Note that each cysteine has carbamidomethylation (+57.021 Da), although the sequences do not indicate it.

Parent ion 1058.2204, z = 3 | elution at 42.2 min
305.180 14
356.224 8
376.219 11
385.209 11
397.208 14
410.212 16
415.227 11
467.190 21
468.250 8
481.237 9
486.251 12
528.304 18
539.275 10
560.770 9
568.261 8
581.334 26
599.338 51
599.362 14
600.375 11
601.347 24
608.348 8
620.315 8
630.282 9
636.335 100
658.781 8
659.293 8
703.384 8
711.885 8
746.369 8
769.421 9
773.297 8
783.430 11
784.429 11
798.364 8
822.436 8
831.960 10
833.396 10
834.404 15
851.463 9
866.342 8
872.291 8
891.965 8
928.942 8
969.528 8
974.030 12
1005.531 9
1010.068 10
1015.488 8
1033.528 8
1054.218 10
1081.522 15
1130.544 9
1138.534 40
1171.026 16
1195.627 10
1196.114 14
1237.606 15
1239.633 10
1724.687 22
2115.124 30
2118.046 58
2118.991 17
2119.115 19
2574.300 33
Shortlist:
1. TLLEAAPSPGAVVNTSSIAGVVGN(deam)GSSVPYAASK (confidence 85%)
2. other (confidence 15%)
Modified residues: deamidation on N24; Precursor error: +3.0 ppm; Cleavages seen: 12 of 33; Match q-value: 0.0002; From protein: D-xylose 1-dehydrogenase (CCNA_02738, A0A0H3C9W0); Position in protein: 140-173; Observed mass: 3171.639 Da
Labelled peaks: 305.180 (y_3), 376.219 (y_4), 385.209 (int. LEAA), 528.304 (b_5), 539.275 (y_5), 560.770 (y_12-H2O++), 581.334 (b_6-H2O), 599.338 (b_6), 636.335 (y_6), 783.430 (b_8), 822.436 (y_8), 1033.528 (y_22++), 1081.522 (y_11), 1138.534 (y_12), 1195.627 (y_26++), 1237.606 (y_13), 2574.300 (y_28)

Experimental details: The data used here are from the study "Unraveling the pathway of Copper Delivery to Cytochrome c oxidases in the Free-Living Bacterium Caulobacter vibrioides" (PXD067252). Sample: Caulobacter vibrioides NA1000. Conditions of this sample: strain: NA1000; material: whole cells. Enzyme used for proteolysis: trypsin. The mass spectrometer used for acquisition was timsTOF Pro.